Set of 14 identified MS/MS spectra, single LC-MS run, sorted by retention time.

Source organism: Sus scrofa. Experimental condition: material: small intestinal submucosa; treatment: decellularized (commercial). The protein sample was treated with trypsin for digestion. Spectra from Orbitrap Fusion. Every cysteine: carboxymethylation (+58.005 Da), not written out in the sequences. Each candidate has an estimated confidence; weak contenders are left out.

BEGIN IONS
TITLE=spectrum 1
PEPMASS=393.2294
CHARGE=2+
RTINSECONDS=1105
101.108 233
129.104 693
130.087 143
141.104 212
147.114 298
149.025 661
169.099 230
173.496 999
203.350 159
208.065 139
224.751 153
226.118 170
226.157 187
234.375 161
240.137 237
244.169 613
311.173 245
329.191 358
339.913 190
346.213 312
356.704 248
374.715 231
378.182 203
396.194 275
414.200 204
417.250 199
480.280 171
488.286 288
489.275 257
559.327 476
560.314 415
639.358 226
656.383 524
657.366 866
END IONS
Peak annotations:
147.114 → y1 +K
244.169 → y2 +P
489.275 → y5 +GST
560.314 → y6 +A
657.366 → y7 +P
329.191 → y7++
226.157 → b2 +KP
639.358 → b7
129.104 → y1-H2O
130.087 → y1-NH3
169.099 → b4-NH3++
311.173 → b7-H2O++
101.108 → a1
Ranked matches:
#1 KPAGSTPK - confident, 99%
Share of listed intensity explained: 43% | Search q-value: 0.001 | Stretches of unproven order: G4-T6

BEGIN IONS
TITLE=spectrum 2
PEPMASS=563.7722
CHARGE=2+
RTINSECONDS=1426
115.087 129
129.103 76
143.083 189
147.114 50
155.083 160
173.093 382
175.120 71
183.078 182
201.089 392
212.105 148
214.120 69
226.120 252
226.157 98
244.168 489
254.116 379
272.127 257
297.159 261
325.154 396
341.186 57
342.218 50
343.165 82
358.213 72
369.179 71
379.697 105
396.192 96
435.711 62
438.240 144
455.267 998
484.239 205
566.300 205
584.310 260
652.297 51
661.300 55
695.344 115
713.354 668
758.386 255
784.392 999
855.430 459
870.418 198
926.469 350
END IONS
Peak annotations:
147.114 → y1 +K
244.168 → y2 +P
358.213 → y3 +N
455.267 → y4 +P
584.310 → y5 +E
713.354 → y6 +E
784.392 → y7 +A
855.430 → y8 +A
926.469 → y9 +A
201.089 → b2 +EA
272.127 → b3 +A
343.165 → b4 +A
129.103 → y1-H2O
226.157 → y2-H2O
341.186 → y3-NH3
438.240 → y4-NH3
566.300 → y5-H2O
695.344 → y6-H2O
183.078 → b2-H2O
254.116 → b3-H2O
325.154 → b4-H2O
396.192 → b5-H2O
173.093 → a2
115.087 → internal AA-CO
143.083 → internal AA
212.105 → internal PN
214.120 → internal AAA
Ranked matches:
#1 EAAAAEEPNPK - confident, 99%
Share of listed intensity explained: 81% | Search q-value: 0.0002 | Protein match: Nucleosome assembly protein 1 like 4 (NAP1L4, A0A5G2QGC0) | Protein positions: 143-153 | Stretches of unproven order: E1-A2

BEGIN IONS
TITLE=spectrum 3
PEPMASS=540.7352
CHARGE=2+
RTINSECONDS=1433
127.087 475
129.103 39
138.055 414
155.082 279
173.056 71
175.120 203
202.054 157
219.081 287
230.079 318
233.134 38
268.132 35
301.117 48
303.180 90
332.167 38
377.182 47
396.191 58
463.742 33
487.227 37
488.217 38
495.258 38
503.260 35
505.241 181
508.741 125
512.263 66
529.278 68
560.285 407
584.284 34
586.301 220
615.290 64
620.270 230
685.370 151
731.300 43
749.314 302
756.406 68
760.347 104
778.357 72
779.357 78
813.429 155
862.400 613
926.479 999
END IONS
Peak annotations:
175.120 → y1 +R
377.182 → y3 +SD
505.241 → y4 +Q
620.270 → y5 +D
749.314 → y6 +E
862.400 → y7 +L
219.081 → b2 +AM[Oxidation]
332.167 → b3 +L
487.227 → y4-H2O
488.217 → y4-NH3
731.300 → y6-H2O
155.082 → b2-CH4SO
508.741 → parent-CH4SO++
Ranked matches:
#1 AM[Oxidation]LEDQSDR - confident, 99%
Share of listed intensity explained: 36% | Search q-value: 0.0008 | Stretches of unproven order: A1-M2, S7-D8

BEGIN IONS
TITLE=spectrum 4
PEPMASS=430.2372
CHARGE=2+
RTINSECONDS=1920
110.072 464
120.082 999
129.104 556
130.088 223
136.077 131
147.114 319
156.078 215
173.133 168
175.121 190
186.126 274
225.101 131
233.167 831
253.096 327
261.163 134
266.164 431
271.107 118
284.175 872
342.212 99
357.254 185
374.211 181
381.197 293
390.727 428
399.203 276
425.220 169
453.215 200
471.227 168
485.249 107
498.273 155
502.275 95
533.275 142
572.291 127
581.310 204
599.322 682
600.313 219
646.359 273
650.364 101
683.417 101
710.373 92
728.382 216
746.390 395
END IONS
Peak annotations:
147.114 → y1 +K
284.175 → y2 +H
399.203 → y3 +D
498.273 → y4 +V
599.322 → y5 +T
746.390 → y6 +F
261.163 → b2 +IF
129.104 → y1-H2O
130.088 → y1-NH3
266.164 → y2-H2O
581.310 → y5-H2O
728.382 → y6-H2O
233.167 → a2
225.101 → internal DH-CO
253.096 → internal DH
453.215 → internal TVDH
110.072 → imm(H)
120.082 → imm(F)
Ranked matches:
#1 IFTVDHK - confident, 99%
Share of listed intensity explained: 66% | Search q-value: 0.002 | Stretches of unproven order: none

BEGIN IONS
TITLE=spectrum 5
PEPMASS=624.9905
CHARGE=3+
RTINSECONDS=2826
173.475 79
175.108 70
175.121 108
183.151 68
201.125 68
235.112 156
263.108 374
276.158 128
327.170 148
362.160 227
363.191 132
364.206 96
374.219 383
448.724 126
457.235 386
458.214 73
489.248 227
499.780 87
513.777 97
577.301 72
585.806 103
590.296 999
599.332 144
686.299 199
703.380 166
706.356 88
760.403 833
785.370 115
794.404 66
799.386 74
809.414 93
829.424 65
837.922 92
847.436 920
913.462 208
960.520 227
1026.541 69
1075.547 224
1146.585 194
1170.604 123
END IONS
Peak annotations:
175.121 → y1 +R
374.219 → y3 +QA
489.248 → y4 +D
590.296 → y5 +T
703.380 → y6 +I
760.403 → y7 +G
847.436 → y8 +S
960.520 → y9 +L
1075.547 → y10 +D
1146.585 → y11 +A
706.356 → y13++ +HQ
599.332 → b5
364.206 → b6++ +Q
913.462 → b8 +AD
457.235 → b8++
1026.541 → b9 +L
513.777 → b9++
1170.604 → b11 +SG
585.806 → b11++
829.424 → y8-H2O
448.724 → b8-NH3++
201.125 → internal LS
235.112 → internal FS
Ranked matches:
#1 KVFSHQADLSGITDQAR - confident, 99%
Share of listed intensity explained: 74% | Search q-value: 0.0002 | Stretches of unproven order: K1-S4, Q15-A16

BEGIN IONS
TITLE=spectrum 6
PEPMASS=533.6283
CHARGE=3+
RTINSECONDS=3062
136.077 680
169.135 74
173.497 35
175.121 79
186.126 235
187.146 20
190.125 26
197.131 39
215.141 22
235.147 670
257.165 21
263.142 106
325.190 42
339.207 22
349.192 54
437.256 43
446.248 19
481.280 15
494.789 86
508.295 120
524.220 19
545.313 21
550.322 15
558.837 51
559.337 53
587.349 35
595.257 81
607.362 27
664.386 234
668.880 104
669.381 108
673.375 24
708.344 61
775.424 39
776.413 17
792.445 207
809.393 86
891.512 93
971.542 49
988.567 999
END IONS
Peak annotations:
175.121 → y1 +R
437.256 → y3 +YV
508.295 → y4 +A
607.362 → y5 +V
664.386 → y6 +G
792.445 → y7 +Q
891.512 → y8 +V
988.567 → y9 +P
494.789 → y9++
558.837 → y10++ +K
587.349 → y11++ +G
668.880 → y12++ +Y
263.142 → b2 +YV
257.165 → y2-NH3
775.424 → y7-NH3
971.542 → y9-NH3
550.322 → y10-NH3++
235.147 → a2
169.135 → internal PV-CO
186.126 → internal GK
197.131 → internal PV
325.190 → internal PVQ
349.192 → internal YGK
446.248 → internal YGKP
481.280 → internal PVQGV
136.077 → imm(Y)
559.337 → y10++ isotope
669.381 → y12++ isotope
Ranked matches:
#1 YVYGKPVQGVAYVR - confident, 99%
Share of listed intensity explained: 91% | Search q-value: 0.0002 | Stretches of unproven order: Y1-V2, Y12-V13

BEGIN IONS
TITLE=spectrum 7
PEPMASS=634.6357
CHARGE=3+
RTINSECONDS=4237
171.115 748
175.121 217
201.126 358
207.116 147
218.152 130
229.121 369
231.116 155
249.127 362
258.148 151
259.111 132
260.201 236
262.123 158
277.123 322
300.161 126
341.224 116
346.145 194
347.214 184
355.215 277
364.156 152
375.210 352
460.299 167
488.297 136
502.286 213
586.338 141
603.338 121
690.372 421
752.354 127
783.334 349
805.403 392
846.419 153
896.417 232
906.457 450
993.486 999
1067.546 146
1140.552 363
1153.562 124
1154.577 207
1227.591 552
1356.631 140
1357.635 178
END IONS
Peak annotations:
218.152 → y2 +AK
355.215 → y3 +H
502.286 → y4 +F
603.338 → y5 +T
690.372 → y6 +S
805.403 → y7 +D
993.486 → y9 +ST
1140.552 → y10 +F
1227.591 → y11 +S
1356.631 → y12 +E
752.354 → y13++ +F
171.115 → b2 +VA
201.126 → y2-NH3
300.161 → internal AVE
346.145 → internal FES-H2O
364.156 → internal FES
1357.635 → y12 isotope
Ranked matches:
#1 VAVEFESFSTDSTFHAK - fairly confident, 90%
Share of listed intensity explained: 52% | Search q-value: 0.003 | Stretches of unproven order: V1-A2, V3-E4, S9-T10, A16-K17

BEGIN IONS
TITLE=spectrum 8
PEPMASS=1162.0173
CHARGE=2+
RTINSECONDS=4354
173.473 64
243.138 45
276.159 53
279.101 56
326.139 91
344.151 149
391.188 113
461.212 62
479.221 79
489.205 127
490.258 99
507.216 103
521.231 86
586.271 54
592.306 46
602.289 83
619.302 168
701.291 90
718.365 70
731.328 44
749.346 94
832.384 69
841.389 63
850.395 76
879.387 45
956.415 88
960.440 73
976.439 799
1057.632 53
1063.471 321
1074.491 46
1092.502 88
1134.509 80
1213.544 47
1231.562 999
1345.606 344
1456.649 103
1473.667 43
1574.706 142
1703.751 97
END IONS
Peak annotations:
276.159 → y2 +EK
391.188 → y3 +D
490.258 → y4 +V
619.302 → y5 +E
718.365 → y6 +V
879.387 → y7 +C
976.439 → y8 +P
1063.471 → y9 +S
1134.509 → y10 +A
1231.562 → y11 +P
1345.606 → y12 +N
1473.667 → y13 +Q
1574.706 → y14 +T
1703.751 → y15 +E
344.151 → b3 +EVD
507.216 → b4 +Y
749.346 → b6 +LE
850.395 → b7 +T
1092.502 → b9 +QN
1213.544 → y11-H2O
1456.649 → y13-NH3
326.139 → b3-H2O
489.205 → b4-H2O
602.289 → b5-H2O
731.328 → b6-H2O
832.384 → b7-H2O
960.440 → b8-H2O
1074.491 → b9-H2O
479.221 → a4
243.138 → internal LE
279.101 → internal DY
521.231 → internal DYLE
701.291 → internal PCVEVD
Ranked matches:
#1 EVDYLETQNPASPCVEVDEK - confident, 99%
Share of listed intensity explained: 92% | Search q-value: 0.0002 | Protein match: Olfactomedin like 3 (OLFML3, H6UWK6) | Protein positions: 93-112 | Stretches of unproven order: E1-D3, E19-K20

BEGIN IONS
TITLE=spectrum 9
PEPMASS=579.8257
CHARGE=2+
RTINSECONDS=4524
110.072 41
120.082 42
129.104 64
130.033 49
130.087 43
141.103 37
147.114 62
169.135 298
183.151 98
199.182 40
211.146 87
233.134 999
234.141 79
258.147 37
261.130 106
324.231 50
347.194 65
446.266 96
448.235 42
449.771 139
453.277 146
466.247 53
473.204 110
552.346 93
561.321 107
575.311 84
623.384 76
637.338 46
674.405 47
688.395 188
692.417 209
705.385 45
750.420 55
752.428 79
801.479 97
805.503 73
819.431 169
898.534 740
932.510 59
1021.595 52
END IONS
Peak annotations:
147.114 → y1 +K
347.194 → y3 +AE
446.266 → y4 +V
575.311 → y5 +E
688.395 → y6 +L
801.479 → y7 +L
898.534 → y8 +P
449.771 → y8++
261.130 → b2 +M[Oxidation]L
129.104 → y1-H2O
130.087 → y1-NH3
258.147 → y2-H2O
233.134 → a2
183.151 → internal LP-CO
211.146 → internal LP
324.231 → internal LPL
453.277 → internal PLLE
552.346 → internal PLLEV
623.384 → internal PLLEVA
Ranked matches:
#1 M[Oxidation]LPLLEVAEK - confident, 99%
Share of listed intensity explained: 65% | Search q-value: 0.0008 | Protein match: Olfactomedin like 3 (OLFML3, H6UWK6) | Protein positions: 62-71 | Stretches of unproven order: M1-L2, A8-E9

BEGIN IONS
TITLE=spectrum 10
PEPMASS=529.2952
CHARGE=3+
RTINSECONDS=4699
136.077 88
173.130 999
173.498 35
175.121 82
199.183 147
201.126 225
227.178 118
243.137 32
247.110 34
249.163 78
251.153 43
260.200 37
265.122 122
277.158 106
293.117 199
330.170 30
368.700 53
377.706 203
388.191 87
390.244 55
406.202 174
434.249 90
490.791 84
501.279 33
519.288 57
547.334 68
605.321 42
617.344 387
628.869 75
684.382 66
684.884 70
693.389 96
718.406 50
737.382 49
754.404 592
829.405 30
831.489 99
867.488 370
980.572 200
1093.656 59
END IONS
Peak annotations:
175.121 → y1 +R
617.344 → y5
754.404 → y6 +H
377.706 → y6++
867.488 → y7 +L
434.249 → y7++
980.572 → y8 +L
490.791 → y8++
1093.656 → y9 +L
547.334 → y9++
628.869 → y10++ +Y
693.389 → y11++ +E
201.126 → b2 +SL
330.170 → b3 +E
737.382 → y6-NH3
368.700 → y6-H2O++
684.382 → y11-H2O++
173.130 → a2
199.183 → internal LL-CO
227.178 → internal LL
243.137 → internal LE
249.163 → internal YL-CO
251.153 → internal LH
265.122 → internal EY-CO
277.158 → internal YL
293.117 → internal EY
388.191 → internal LEY-H2O
390.244 → internal YLL
406.202 → internal LEY
519.288 → internal LEYL
136.077 → imm(Y)
684.884 → y11-H2O++ isotope
Ranked matches:
#1 SLEYLLLHSNQLR - confident, 99%
Share of listed intensity explained: 93% | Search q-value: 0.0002 | Stretches of unproven order: S1-L2, S9-L12

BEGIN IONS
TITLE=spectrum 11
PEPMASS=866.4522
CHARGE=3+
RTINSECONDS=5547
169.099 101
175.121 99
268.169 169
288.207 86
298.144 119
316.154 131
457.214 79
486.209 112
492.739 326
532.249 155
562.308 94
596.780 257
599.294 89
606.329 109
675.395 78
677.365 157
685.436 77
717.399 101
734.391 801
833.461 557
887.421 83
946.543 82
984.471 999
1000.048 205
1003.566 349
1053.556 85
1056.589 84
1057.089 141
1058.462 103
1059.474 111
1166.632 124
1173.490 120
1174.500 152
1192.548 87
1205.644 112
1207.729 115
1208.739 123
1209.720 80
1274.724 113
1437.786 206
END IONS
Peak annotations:
175.121 → y1 +R
606.329 → y5
677.365 → y6 +A
734.391 → y7 +G
833.461 → y8 +V
946.543 → y9 +I
1003.566 → y10 +G
1274.724 → y13 +GTL
1437.786 → y14 +Y
1000.048 → y19++
1056.589 → y20++ +L
486.209 → b5
599.294 → b6 +L
169.099 → internal PA
268.169 → internal PAV
562.308 → internal PIDHV
1057.089 → y20++ isotope
Ranked matches:
#1 GCPAVLPIDHVYGTLGIVGATTTQR - fairly confident, 90%
Share of listed intensity explained: 48% | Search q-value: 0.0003 | Stretches of unproven order: G1-V5, P7-V11, G13-L15, T21-Q24

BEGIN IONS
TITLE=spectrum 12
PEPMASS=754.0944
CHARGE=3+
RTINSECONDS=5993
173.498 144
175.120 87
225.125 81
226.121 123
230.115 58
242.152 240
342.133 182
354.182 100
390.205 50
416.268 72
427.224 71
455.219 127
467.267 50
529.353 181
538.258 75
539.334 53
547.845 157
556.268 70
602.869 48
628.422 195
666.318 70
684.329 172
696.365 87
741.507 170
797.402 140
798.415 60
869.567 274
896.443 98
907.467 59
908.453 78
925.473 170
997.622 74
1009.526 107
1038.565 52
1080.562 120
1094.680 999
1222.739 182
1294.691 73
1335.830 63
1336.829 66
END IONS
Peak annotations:
175.120 → y1 +R
416.268 → y3 +QL
529.353 → y4 +L
628.422 → y5 +V
741.507 → y6 +L
869.567 → y7 +Q
997.622 → y8 +Q
1094.680 → y9 +P
547.845 → y9++
1222.739 → y10 +Q
1335.830 → y11 +I
242.152 → b2 +LQ
696.365 → b6
925.473 → b8 +TQ
1038.565 → b9 +I
539.334 → y9-NH3++
225.125 → b2-NH3
907.467 → b8-H2O
908.453 → b8-NH3
226.121 → internal QP
230.115 → internal TQ
342.133 → internal PED
354.182 → internal QPQ
455.219 → internal PEDI
467.267 → internal QIQP
556.268 → internal PEDIT
684.329 → internal PEDITQ
1336.829 → y11 isotope
Ranked matches:
#1 LQPEDITQIQPQQLVLQLR - confident, 99%
Share of listed intensity explained: 80% | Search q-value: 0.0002 | Stretches of unproven order: L1-Q2, P3-I6, T7-Q8, Q17-L18

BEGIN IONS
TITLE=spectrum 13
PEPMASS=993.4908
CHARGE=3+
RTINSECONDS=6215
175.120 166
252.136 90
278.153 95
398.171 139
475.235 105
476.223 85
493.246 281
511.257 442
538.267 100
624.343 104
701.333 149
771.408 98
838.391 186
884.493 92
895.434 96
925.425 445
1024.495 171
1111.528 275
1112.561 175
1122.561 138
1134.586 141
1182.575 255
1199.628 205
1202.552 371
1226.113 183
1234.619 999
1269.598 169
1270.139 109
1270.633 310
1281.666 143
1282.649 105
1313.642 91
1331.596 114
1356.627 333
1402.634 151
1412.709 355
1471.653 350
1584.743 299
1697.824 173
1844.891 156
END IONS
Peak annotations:
175.120 → y1 +R
538.267 → y4 +EFS
701.333 → y5 +Y
838.391 → y6 +H
925.425 → y7 +S
1024.495 → y8 +V
1111.528 → y9 +S
1182.575 → y10 +A
1269.598 → y11 +S
1356.627 → y12 +S
1471.653 → y13 +D
1584.743 → y14 +L
1697.824 → y15 +L
1844.891 → y16 +F
1234.619 → y22++
1270.139 → y23++ +A
1313.642 → y24++ +S
1412.709 → y26++ +PT
252.136 → b3 +GPP
511.257 → b6 +TSA
1134.586 → b12
1281.666 → b13 +F
1226.113 → y22-NH3++
493.246 → b6-H2O
398.171 → internal PQGD
624.343 → internal PQGDLL
1270.633 → y23++ isotope
Ranked matches:
#1 GPPTSAPQGDLLFLLDSSASVSHYEFSR - confident, 99%
Share of listed intensity explained: 78% | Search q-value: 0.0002 | Stretches of unproven order: G1-P2, P7-L12, E25-S27

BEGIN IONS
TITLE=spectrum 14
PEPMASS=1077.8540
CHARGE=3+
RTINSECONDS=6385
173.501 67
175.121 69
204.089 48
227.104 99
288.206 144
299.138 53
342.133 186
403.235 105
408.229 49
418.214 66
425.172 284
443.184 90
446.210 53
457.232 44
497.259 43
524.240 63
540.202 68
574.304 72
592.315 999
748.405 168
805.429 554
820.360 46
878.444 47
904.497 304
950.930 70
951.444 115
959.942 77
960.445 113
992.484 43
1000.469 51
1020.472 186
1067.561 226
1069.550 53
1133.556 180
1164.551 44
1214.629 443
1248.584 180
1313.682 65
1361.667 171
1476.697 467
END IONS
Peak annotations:
408.229 → y3 +NFK
592.315 → y5 +PS
748.405 → y7 +GV
805.429 → y8 +G
904.497 → y9 +V
1067.561 → y10 +Y
1214.629 → y11 +F
878.444 → y16++
992.484 → y18++ +LD
820.360 → b8
1020.472 → b10 +SL
1133.556 → b11 +L
1248.584 → b12 +D
1361.667 → b13 +L
1476.697 → b14 +D
959.942 → b18++
1164.551 → b21++ +VFY
574.304 → y5-H2O
950.930 → b18-H2O++
1000.469 → b19-H2O++
227.104 → internal PE
299.138 → internal PSN
342.133 → internal DPE
443.184 → internal PEDT
446.210 → internal PSNF
457.232 → internal LDLD
960.445 → b18++ isotope
Ranked matches:
#1 KGEFAGDDSLLDLDPEDTVFYVGGVPSNFK - fairly confident, 90%
Share of listed intensity explained: 81% | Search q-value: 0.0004 | Stretches of unproven order: K1-D8, S9-L10, P15-T18, G24-V25, P26-S27, N28-K30